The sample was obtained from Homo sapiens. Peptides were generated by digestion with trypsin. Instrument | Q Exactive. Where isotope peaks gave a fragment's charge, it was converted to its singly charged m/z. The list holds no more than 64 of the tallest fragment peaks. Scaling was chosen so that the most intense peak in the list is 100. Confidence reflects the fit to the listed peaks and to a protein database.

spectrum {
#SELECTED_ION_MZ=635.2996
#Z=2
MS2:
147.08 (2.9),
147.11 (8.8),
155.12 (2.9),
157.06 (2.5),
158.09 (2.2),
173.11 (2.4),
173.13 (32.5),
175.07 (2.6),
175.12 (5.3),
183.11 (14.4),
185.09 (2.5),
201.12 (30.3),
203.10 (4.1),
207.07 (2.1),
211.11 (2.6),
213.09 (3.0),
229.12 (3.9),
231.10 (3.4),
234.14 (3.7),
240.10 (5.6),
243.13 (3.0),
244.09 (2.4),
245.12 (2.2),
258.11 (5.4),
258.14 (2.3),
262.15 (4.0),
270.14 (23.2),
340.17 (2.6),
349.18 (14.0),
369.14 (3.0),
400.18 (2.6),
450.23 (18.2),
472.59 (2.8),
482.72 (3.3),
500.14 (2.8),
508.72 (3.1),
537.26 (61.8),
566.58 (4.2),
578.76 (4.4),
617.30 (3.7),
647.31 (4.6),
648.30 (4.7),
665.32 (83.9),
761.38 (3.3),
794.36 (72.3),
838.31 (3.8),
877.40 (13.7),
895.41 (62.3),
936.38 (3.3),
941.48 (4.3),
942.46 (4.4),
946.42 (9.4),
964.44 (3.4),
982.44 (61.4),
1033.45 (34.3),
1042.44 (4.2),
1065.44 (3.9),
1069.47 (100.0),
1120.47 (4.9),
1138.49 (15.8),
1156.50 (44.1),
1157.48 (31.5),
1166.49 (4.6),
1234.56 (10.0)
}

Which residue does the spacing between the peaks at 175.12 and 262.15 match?
The spacing comes out at 87.03. That corresponds to serine (S), residue mass 87.03.

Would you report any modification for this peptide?
No reportable modification.

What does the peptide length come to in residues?
Its length is 12 residues.

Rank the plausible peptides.
- LSSSTEQSTSSR (0.99)

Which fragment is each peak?
y1 = 175.12, y2 = 262.15, y3 = 349.18, y4 = 450.23, y5 = 537.26, y6 = 665.32, y7 = 794.36, y8 = 895.41, y9 = 982.44, y10 = 1069.47, y11 = 1156.50, y11^2+ = 578.76, b2 = 201.12, y1-NH3 = 158.09, y2-NH3 = 245.12, y6-H2O = 647.31, y8-H2O = 877.40, y9-H2O^2+ = 482.72, y11-H2O = 1138.49, b2-H2O = 183.11, b3-H2O = 270.14, a2 = 173.13, internal SS-CO = 147.08, internal SS-H2O = 157.06, internal SS = 175.07, internal TE-CO = 203.10, internal TE-H2O = 213.09, internal TE = 231.10, internal EQ-H2O = 240.10, internal EQ = 258.11

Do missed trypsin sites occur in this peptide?
No site was missed.

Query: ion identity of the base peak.
m/z 1069.47 is identified as y10, representing the last 10 residues (SSTEQSTSSR), charge 1+.